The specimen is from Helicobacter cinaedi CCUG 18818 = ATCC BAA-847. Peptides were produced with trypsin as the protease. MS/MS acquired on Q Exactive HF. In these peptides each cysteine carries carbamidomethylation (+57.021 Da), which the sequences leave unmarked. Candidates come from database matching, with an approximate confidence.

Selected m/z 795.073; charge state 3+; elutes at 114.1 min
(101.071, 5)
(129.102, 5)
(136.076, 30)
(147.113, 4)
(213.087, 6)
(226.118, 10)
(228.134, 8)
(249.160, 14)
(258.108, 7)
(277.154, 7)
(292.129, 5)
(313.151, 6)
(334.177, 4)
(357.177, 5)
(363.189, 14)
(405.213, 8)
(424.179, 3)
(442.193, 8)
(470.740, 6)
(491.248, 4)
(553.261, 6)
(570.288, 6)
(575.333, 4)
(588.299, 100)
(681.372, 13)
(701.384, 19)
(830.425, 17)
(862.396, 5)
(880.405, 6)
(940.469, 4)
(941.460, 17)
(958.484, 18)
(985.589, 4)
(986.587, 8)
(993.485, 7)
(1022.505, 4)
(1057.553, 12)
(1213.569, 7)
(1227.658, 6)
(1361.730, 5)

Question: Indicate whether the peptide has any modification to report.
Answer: None to report.

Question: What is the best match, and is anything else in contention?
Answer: IYQASTSELYGLVQEIPQSEK, probability 99%

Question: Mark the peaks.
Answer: 101.071 is immonium Q, 129.102 is y1-H2O, 136.076 is immonium Y, 147.113 is y1, 226.118 is internal PQ, 228.134 is internal VQ, 249.160 is a2, 258.108 is internal QE, 277.154 is b2, 292.129 is internal YQ, 313.151 is internal PQS, 334.177 is internal LYG, 357.177 is internal VQE, 363.189 is y3, 405.213 is b3, 442.193 is internal PQSE, 470.740 is y8-H2O^2, 491.248 is y4, 570.288 is y5-H2O, 588.299 is y5, 701.384 is y6, 830.425 is y7, 862.396 is b8-H2O, 880.405 is b8, 940.469 is y8-H2O, 941.460 is y8-NH3, 958.484 is y8, 993.485 is b9, 1057.553 is y9, 1213.569 is b11, 1227.658 is y11